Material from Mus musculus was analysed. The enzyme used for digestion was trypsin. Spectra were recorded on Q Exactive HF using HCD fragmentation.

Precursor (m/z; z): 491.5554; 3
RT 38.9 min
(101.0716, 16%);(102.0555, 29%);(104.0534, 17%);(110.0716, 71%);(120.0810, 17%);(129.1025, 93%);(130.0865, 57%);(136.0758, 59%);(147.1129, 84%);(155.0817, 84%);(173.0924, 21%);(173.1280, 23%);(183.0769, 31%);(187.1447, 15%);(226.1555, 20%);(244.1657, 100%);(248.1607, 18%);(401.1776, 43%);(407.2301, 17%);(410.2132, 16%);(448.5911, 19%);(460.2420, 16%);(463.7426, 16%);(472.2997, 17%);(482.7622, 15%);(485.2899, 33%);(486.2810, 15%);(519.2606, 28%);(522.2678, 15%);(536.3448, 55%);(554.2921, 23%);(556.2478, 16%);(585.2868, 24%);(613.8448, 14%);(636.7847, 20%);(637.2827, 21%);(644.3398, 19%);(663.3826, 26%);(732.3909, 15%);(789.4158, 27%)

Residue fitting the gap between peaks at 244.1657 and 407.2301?
Peak-to-peak difference 163.0644; matches tyrosine (Y), residue mass 163.0633.

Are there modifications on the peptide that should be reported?
No, none.

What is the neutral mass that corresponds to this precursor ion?
Subtract 1.00728 from the m/z and multiply the result by 3: 1471.644 Da.

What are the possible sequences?
EACDQHGPDIYPK, probability 99%

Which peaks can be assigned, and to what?
m/z 147.11: y1
m/z 244.17: y2
m/z 407.23: y3
m/z 732.39: y6
m/z 789.42: y7
m/z 463.74: y8^2
m/z 585.29: y10^2
m/z 636.78: y11^2
m/z 129.10: y1-18
m/z 130.09: y1-17
m/z 226.16: y2-18
m/z 519.26: y9-17^2
m/z 183.08: b2-18
m/z 102.06: a1
m/z 173.09: a2
m/z 155.08: internal-GP
m/z 101.07: immonium Q
m/z 110.07: immonium H
m/z 136.08: immonium Y
m/z 637.28: y11^2+i